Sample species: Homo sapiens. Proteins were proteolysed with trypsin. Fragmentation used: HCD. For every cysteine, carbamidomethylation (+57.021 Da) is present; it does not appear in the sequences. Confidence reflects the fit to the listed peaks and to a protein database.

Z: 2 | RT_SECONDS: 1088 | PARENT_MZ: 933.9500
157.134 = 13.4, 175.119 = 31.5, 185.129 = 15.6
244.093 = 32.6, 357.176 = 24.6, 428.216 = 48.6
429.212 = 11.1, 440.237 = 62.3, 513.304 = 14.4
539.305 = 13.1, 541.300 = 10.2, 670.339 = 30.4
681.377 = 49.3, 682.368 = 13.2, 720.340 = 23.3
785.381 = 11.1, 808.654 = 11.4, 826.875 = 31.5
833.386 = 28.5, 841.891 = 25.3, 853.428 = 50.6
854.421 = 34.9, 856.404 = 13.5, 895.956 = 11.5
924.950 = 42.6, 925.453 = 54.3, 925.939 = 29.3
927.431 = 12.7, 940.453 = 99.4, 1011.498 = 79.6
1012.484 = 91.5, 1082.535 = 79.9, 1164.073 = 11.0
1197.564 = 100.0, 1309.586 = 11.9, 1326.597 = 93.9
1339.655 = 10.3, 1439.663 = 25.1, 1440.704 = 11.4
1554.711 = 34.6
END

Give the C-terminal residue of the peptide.
R = arginine.

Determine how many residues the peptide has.
Peptide length = 18 residues.

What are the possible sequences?
ALQDLEN[Deamidated]AASGDAAVHQR
Chance of being right: 0.99

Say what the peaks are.
mz,ion
175.119,y1
440.237,y3
539.305,y4
681.377,y6
853.428,y8
940.453,y9
1011.498,y10
1082.535,y11
1197.564,y12
1326.597,y13
1439.663,y14
720.340,y14 2+
1554.711,y15
841.891,y16 2+
185.129,b2
428.216,b4
541.300,b5
670.339,b6
785.381,b7
856.404,b8
927.431,b9
1309.586,y13-NH3
833.386,y16-NH3 2+
157.134,a2
513.304,a5
924.950,p-H2O 2+
925.453,p-NH3 2+
244.093,internal QD
357.176,internal LQD

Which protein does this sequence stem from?
Regulation of nuclear pre-mRNA domain-containing protein 1A (RPRD1A, Q96P16), residues 169 to 186.